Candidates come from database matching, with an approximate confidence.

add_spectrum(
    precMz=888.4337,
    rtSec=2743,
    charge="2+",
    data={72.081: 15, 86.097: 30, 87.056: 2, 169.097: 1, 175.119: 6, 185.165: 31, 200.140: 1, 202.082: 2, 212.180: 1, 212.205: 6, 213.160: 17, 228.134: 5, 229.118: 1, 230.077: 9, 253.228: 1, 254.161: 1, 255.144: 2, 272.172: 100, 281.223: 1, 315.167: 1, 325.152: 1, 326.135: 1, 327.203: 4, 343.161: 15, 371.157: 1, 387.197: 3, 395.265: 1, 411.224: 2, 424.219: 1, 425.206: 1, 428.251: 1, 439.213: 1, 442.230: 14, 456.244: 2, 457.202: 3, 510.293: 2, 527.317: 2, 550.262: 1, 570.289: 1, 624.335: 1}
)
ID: VINDLNLDSNQYDPR, 0.99
Chemical formula: C75H118N22O28
Error: +2.4 ppm
Cleavages seen: 7 of 14
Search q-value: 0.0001
Fragment assignments: y1 at 175.119 | y2 at 272.172 | y3 at 387.197 | y4 at 550.262 | b2 at 213.160 | b3 at 327.203 | b4 at 442.230 | y2-H2O at 254.161 | y2-NH3 at 255.144 | b4-H2O at 424.219 | b4-NH3 at 425.206 | a2 at 185.165 | internal-IN-CO at 200.140 | internal-SN at 202.082 | internal-IN at 228.134 | internal-DL at 229.118 | internal-ND at 230.077 | internal-IND at 343.161 | internal-INDL at 456.244 | internal-NDLN at 457.202 | Imm-V at 72.081 | Imm-L/I at 86.097 | Imm-N at 87.056

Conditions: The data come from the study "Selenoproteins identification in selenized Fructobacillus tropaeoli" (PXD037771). Source species: Fructobacillus tropaeoli. Sample conditions: strain: CRL 2034; material: cell-free extract; medium: MRSf; time: 24 h growth; extract: size-exclusion chromatography selenium peak fraction, trypsin digest. The enzyme used for digestion was trypsin. Instrument: Q Exactive HF, HCD.